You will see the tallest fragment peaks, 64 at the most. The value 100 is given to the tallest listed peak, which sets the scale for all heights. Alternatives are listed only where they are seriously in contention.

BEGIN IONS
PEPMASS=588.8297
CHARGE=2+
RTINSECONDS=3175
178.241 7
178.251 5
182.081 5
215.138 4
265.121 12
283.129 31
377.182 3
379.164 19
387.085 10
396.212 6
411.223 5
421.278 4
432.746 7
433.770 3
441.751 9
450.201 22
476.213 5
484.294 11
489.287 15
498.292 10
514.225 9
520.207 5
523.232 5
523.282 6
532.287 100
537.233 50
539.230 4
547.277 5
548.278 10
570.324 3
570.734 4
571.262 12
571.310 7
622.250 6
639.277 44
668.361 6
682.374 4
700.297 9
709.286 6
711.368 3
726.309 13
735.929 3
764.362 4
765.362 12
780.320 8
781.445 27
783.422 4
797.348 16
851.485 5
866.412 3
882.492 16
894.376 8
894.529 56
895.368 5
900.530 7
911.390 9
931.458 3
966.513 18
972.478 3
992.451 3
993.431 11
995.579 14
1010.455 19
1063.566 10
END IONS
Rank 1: IPDEKVVITY
Estimated probability: 99%
Modifications: none | Chemical formula: C55H89N11O17 | Mass error: +0.9 ppm | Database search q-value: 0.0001 | Organism: Homo sapiens | Precursor neutral mass: 1175.645 Da
Identified fragments: 182.08 y1 | 283.13 y2 | 396.21 y3 | 851.49 y7 | 966.51 y8 | 1063.57 y9 | 532.29 y9++ | 682.37 b6 | 781.45 b7 | 894.53 b8 | 995.58 b9 | 498.29 b9++ | 265.12 y2-H2O | 523.28 y9-H2O++ | 489.29 b9-H2O++ | 215.14 internal IT | 668.36 internal PDEKVV
Apparently also in the isolation window: VFDNYSANVM(ox) (2+, m/z 588.26): 379.16 y3 | 450.20 y4 | 476.21 b4 | 537.23 y5 | 639.28 b5 | 700.30 y6 | 726.31 b6 | 797.35 b7 | 911.39 b8 | 1010.46 b9

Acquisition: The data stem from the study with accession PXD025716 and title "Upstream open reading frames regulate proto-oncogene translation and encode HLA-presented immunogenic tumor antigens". This one is from Homo sapiens. Experimental condition: material: CD34-enriched hematopoietic progenitor cells from mobilized blood; clinical group: benign (no hematological malignancy); extract: HLA class I peptides (W6/32 immunoaffinity); method: nano-LC-MS/MS, Orbitrap Fusion Lumos, CID, positive. Proteolytic digestion was not part of the sample preparation. Tandem mass spectra were obtained by CID.